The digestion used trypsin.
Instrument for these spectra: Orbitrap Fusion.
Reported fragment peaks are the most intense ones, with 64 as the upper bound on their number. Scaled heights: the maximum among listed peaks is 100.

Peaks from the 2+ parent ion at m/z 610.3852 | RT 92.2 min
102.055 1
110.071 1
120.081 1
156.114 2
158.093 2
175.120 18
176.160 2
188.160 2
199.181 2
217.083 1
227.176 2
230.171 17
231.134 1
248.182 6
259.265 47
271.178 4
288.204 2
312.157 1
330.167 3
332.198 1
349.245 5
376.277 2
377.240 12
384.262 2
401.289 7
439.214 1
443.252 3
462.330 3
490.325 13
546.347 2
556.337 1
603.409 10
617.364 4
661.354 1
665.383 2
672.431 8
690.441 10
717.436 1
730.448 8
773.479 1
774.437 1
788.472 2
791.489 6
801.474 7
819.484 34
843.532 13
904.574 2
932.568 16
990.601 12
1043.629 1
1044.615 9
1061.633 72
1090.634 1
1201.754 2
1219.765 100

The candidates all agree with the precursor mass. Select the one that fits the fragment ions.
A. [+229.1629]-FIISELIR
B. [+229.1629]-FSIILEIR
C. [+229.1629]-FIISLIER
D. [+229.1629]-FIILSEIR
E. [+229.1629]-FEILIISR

A fits best. Looking at matched b and y ions, we get 12 for A, 6 for B, 8 for C, 9 for D and 3 for E.

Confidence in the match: firm, 99%
Annotation: imm. E 102.06, imm. F 120.08, y1-NH3 158.09, y1 175.12, intact tag 230.17, y2-NH3 271.18, y2 288.20, internal ISE-H2O 312.16, internal ISE 330.17, a1 349.25, b1 377.24, y3-NH3 384.26, y3 401.29, internal IISE 443.25, a2 462.33, b2 490.33, b3 603.41, y5 617.36, b4-H2O 672.43, b4 690.44, y6 730.45, a5 791.49, b5-H2O 801.47, b5 819.48, y7 843.53, a6 904.57, b6 932.57, precursor 1219.77